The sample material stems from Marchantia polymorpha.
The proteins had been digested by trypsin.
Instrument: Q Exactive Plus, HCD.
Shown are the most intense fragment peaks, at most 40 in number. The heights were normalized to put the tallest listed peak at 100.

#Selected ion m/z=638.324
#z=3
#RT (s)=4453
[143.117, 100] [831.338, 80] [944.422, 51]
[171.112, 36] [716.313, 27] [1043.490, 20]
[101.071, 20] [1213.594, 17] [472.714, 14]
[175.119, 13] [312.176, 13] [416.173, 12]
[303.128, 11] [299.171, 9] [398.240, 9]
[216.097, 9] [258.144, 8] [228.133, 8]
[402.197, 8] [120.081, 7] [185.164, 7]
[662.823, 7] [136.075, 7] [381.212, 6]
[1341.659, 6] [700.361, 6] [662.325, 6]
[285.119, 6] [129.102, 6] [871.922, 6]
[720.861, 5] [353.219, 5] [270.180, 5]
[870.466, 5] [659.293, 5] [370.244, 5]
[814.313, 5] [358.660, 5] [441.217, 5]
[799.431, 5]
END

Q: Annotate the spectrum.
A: 101.071 = Imm-Q, 143.117 = a2, 171.112 = b2, 175.119 = y1, 216.097 = int(SQ), 228.133 = int(QV), 258.144 = b3, 270.180 = int(GLV), 285.119 = int(SSQ-H2O), 299.171 = int(QGL), 303.128 = int(SSQ), 312.176 = y2, 358.660 = y6++, 398.240 = int(VQGL), 402.197 = int(SSQV), 416.173 = y7++, 441.217 = y3, 472.714 = y8++, 659.293 = y5, 662.325 = y12-H2O++, 662.823 = y12-NH3++, 700.361 = b7, 716.313 = y6, 720.861 = y13++, 814.313 = y7-NH3, 831.338 = y7, 870.466 = b9, 871.922 = y16++, 944.422 = y8, 1043.490 = y9, 1213.594 = y11, 1341.659 = y12

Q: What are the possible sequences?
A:
1. GISSQVQGLVIN[+0.9840]GSMEHR [high]

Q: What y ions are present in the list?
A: y1, y2, y3, y5, y6, y7, y8, y9, y11, y12, y13 and y16.

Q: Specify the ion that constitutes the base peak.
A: The identity of the m/z 143.117 peak is a2: the first 2 residues (GI), charge 1+, minus CO.